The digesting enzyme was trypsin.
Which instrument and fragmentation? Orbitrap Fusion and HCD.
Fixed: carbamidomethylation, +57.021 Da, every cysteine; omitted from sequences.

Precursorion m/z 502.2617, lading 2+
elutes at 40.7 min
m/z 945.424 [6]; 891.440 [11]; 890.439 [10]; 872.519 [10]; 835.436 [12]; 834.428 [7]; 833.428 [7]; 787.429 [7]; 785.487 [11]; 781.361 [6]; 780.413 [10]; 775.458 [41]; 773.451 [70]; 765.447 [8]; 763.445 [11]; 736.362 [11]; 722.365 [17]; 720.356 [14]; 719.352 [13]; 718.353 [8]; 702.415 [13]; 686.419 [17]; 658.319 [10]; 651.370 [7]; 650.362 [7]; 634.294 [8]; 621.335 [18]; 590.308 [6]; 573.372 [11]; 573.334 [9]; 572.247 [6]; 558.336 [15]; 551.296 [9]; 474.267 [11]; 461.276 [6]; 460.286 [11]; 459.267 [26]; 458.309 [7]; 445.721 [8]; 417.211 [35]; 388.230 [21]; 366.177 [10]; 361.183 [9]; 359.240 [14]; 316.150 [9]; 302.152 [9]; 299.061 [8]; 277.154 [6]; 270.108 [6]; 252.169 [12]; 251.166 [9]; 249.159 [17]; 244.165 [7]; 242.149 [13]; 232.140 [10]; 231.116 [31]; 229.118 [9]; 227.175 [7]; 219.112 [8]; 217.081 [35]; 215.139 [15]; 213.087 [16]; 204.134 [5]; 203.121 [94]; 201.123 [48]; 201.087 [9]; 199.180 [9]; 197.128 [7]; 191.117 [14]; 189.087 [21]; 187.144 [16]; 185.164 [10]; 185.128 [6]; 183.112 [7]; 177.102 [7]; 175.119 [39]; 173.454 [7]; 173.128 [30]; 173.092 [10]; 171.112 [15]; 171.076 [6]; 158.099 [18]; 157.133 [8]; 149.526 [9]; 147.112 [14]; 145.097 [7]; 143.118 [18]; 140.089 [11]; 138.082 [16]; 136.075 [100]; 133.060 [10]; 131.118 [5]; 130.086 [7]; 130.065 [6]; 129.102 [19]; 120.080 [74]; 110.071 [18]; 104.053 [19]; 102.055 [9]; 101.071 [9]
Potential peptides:
- LGPDFIEGR	99%
Modified residues: none; Matched intensity: 18%; Bonds covered: 8 of 8; Neutral mass: 1002.509 Da; Residues the ladder does not order: none
Peak assignments: 102.055 E immonium | 120.080 F immonium | 143.118 a2 | 171.112 b2 | 175.119 y1 | 232.140 y2 | 361.183 y3 | 417.211 y7++ | 445.721 y8++ | 474.267 y4 | 621.335 y5 | 718.353 y6-H2O | 736.362 y6 | 890.439 y8